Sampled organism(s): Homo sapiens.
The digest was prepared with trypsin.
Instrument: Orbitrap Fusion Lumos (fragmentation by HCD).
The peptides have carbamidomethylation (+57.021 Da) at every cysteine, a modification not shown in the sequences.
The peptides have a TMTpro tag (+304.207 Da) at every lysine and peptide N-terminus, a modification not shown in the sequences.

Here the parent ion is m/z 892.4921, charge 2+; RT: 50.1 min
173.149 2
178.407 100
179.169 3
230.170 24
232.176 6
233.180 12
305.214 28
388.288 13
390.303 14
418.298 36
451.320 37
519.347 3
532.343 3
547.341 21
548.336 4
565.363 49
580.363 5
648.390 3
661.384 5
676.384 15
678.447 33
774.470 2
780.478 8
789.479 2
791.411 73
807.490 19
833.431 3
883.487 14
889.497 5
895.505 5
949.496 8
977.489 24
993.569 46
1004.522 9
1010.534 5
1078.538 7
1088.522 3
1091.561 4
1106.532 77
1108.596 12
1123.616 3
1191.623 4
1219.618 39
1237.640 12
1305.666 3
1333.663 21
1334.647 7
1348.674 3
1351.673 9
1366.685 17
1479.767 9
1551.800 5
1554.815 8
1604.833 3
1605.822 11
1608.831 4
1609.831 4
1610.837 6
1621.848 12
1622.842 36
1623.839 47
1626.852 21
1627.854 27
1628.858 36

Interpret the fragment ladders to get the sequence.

Precursor record: m/z 892.4921 | charge 2+ | neutral mass 1782.970 Da.

y series, C-terminal residue first, counted from water plus a proton (19.018):
y1 451.320: +432.302 = K(+304.21)
y2 565.363: +114.043 = N
y3 678.447: +113.084 = L/I
y4 807.490: +129.043 = E
y5 993.569: +186.079 = W
y6 1108.596: +115.027 = D
y7 1237.640: +129.044 = E
y8 1366.685: +129.045 = E
Last y ion to MH+: 417.29 = L/I with the terminal +304.21

The b-ion series, read from the N-terminus, with a start of 1.007 (one proton):
b1 418.298: +417.291 = L/I with the terminal +304.21
b2 547.341: +129.043 = E
b3 676.384: +129.043 = E
b4 791.411: +115.027 = D
b5 977.489: +186.078 = W
b6 1106.532: +129.043 = E
b7 1219.618: +113.086 = L/I
b8 1333.663: +114.045 = N
From the last b ion to the whole peptide (MH+, less water): 432.30 = K(+304.21)

The peptide assignment is LEEDWEINK, for which the calculated mass is 1782.965 Da. Note that the steps do not separate L from I.

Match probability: 99%
Fragment ions: 451.320 = y1, 565.363 = y2, 678.447 = y3, 807.490 = y4, 993.569 = y5, 1108.596 = y6, 1237.640 = y7, 1366.685 = y8, 418.298 = b1, 547.341 = b2, 676.384 = b3, 791.411 = b4, 977.489 = b5, 1106.532 = b6, 1219.618 = b7, 1333.663 = b8, 548.336 = y2-17, 789.479 = y4-18, 1091.561 = y6-17, 1348.674 = y8-18, 1088.522 = b6-18, 390.303 = a1, 519.347 = a2, 648.390 = a3, 949.496 = a5, 1078.538 = a6, 1191.623 = a7, 1305.666 = a8, 883.487 = prec-18(2+), 305.214 = cleaved tag